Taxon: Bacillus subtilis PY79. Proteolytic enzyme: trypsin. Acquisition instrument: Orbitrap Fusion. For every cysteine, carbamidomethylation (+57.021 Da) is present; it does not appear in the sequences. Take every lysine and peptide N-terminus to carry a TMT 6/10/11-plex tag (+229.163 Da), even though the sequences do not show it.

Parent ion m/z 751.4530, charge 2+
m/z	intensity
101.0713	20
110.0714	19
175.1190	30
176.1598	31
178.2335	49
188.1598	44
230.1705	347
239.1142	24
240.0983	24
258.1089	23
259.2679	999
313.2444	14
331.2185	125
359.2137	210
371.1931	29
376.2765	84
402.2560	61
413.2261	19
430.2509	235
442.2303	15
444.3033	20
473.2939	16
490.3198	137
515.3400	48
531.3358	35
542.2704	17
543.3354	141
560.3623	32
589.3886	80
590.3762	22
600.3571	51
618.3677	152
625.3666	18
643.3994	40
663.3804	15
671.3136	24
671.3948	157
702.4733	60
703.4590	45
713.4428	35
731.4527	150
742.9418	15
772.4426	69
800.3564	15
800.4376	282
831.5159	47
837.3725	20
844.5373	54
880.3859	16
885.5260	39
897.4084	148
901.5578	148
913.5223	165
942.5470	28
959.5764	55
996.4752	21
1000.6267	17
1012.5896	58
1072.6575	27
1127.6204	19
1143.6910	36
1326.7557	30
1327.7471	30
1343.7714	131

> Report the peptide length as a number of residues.
9 residues long.

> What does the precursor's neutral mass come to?
In daltons, 1500.891, from (m/z − 1.00728) × 2.

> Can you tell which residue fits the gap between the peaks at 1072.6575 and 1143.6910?
Spacing 71.0335 -> alanine (A), residue mass 71.0371.

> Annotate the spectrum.
y1 = 376.2765, y2 = 490.3198, y3 = 589.3886, y4 = 702.4733, y5 = 831.5159, y6 = 959.5764, y7 = 1072.6575, y8 = 1143.6910, b1 = 359.2137, b2 = 430.2509, b3 = 543.3354, b4 = 671.3948, b5 = 800.4376, b6 = 913.5223, b7 = 1012.5896, y2-NH3 = 473.2939, y6-NH3 = 942.5470, a1 = 331.2185, a2 = 402.2560, a3 = 515.3400, a4 = 643.3994, a5 = 772.4426, a6 = 885.5260, precursor-NH3(2+) = 742.9418, int(QE-H2O) = 240.0983, int(QE) = 258.1089, int(LQE) = 371.1931, int(ALQE) = 442.2303, imm(Q) = 101.0713, whole tag = 230.1705

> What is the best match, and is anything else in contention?
EALQELVNK
Chance of being right: 0.99

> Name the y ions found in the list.
y1, y2, y3, y4, y5, y6, y7 and y8.

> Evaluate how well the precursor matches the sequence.
A theoretical m/z of 751.4531 puts the error at -0.2 ppm.

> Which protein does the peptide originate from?
Thioredoxin (trxA, P14949), residues 94 to 102.

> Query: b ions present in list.
b1, b2, b3, b4, b5, b6 and b7.